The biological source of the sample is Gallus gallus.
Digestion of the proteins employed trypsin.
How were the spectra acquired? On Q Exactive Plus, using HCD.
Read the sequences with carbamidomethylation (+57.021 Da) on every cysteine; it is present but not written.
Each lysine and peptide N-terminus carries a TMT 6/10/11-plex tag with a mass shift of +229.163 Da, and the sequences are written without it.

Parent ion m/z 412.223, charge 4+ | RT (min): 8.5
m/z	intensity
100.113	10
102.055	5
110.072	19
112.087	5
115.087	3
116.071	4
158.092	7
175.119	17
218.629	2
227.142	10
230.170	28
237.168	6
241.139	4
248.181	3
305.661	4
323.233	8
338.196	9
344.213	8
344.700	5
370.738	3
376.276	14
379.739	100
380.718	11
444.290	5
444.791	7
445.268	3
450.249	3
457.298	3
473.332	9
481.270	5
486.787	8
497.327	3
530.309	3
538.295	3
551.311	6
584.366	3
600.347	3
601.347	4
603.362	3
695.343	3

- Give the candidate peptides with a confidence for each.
  NHEM[Oxidation]DEIRK (confidence 99%)

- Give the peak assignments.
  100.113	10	?
102.055	5	Imm-E
110.072	19	Imm-H
112.087	5	Imm-R-NH3
115.087	3	?
116.071	4	?
158.092	7	?
175.119	17	?
218.629	2	?
227.142	10	?
230.170	28	whole tag
237.168	6	?
241.139	4	b2(2+)
248.181	3	?
305.661	4	b3(2+)
323.233	8	y3(2+)
338.196	9	?
344.213	8	b1
344.700	5	?
370.738	3	?
376.276	14	y1
379.739	100	?
380.718	11	?
444.290	5	?
444.791	7	?
445.268	3	y5(2+)
450.249	3	?
457.298	3	?
473.332	9	?
481.270	5	b2
486.787	8	?
497.327	3	?
530.309	3	?
538.295	3	?
551.311	6	?
584.366	3	?
600.347	3	?
601.347	4	?
603.362	3	?
695.343	3	?

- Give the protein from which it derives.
  Structural maintenance of chromosomes protein (SMC1, Q8AWB7), residues 888 to 896.

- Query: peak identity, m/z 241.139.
  m/z 241.139 is labelled b2(2+), which refers to the first 2 residues (NH), charge 2+.

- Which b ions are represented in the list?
  b1, b2 and b3.

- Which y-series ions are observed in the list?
  y1, y3 and y5.